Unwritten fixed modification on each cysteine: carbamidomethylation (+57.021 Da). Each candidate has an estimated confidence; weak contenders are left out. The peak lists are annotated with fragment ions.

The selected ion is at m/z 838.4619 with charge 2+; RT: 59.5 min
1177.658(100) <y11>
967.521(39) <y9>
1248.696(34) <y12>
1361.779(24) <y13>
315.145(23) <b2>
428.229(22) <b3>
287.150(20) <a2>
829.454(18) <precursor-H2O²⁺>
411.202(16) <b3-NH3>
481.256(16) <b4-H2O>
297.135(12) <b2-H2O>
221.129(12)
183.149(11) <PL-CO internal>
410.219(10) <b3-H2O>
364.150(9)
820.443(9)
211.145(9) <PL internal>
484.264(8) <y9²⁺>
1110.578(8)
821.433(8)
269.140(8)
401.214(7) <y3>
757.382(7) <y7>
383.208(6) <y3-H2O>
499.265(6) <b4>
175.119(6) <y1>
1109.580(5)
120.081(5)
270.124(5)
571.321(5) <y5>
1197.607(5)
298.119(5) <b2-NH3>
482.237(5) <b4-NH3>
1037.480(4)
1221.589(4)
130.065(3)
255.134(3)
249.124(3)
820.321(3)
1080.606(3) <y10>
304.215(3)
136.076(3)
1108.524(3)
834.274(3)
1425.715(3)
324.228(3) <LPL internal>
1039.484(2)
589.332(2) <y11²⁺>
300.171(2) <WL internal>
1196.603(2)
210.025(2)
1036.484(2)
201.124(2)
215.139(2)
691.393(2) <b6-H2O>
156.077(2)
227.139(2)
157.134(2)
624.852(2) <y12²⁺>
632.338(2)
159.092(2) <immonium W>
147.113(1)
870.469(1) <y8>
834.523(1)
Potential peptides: {"QWLAPLPLGEGLPER": "99%"}
Theoretical neutral mass: 1674.9093 Da
Precursor mass error: -0.1 ppm
Intensity explained: 76%
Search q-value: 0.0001
Taxon: Synechocystis sp.
Measured neutral mass: 1674.909 Da
Residues whose order the peaks leave open: Q1-W2, G9-E10, G11-L12, P13-E14

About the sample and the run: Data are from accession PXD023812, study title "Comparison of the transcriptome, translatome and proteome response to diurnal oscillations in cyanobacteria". Sample from Synechocystis sp. PCC 6803 substr. GT-I. Bead-beating lysis in 8 M urea/TEAB, DTT/CAA reduction-alkylation, Lys-C then trypsin digestion, C18 Sep-Pak cleanup; nanoLC on 50 cm C18 column, 90 min gradient, Q Exactive HF data-dependent Top 8 acquisition. Cleaved with trypsin. Acquired on Q Exactive HF with HCD.